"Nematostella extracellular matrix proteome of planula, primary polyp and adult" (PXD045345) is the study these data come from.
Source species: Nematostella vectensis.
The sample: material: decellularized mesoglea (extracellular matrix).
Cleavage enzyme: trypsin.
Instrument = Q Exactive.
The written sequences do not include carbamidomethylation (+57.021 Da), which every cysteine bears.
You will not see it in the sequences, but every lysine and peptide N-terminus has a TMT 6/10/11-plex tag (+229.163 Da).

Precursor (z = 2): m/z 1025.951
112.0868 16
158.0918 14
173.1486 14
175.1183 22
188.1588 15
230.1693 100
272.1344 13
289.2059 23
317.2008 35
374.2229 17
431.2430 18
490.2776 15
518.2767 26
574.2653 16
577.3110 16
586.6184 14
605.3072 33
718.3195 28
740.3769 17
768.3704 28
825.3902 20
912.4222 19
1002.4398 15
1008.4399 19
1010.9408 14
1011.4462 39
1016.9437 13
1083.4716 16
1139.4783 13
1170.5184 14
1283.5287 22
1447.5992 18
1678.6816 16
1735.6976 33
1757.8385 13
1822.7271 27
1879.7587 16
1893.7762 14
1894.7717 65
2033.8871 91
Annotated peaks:
y1 +R: 175.12
y8: 574.27
y10 +GS: 718.32
y15: 1139.48
y17 +GS: 1283.53
b1 +S: 317.20
b2 +G: 374.22
b3 +G: 431.24
b4 +S: 518.28
b5 +S: 605.31
b6 +Y: 768.37
b7 +G: 825.39
b8 +S: 912.42
b12: 1170.52
y1-17: 158.09
y3-17: 272.13
a1: 289.21
a4: 490.28
a5: 577.31
a6: 740.38
precursor-18^2+: 1016.94
Imm-R-17: 112.09
cleaved tag: 230.17
Candidates:
#1 SGGSSYGSGGGSYGSGGGGGGGR [0.99]
Explained intensity: 55% | Protein: Keratin, type II cytoskeletal 1 (KRT1, P04264) | Neutral mass: 2049.887 Da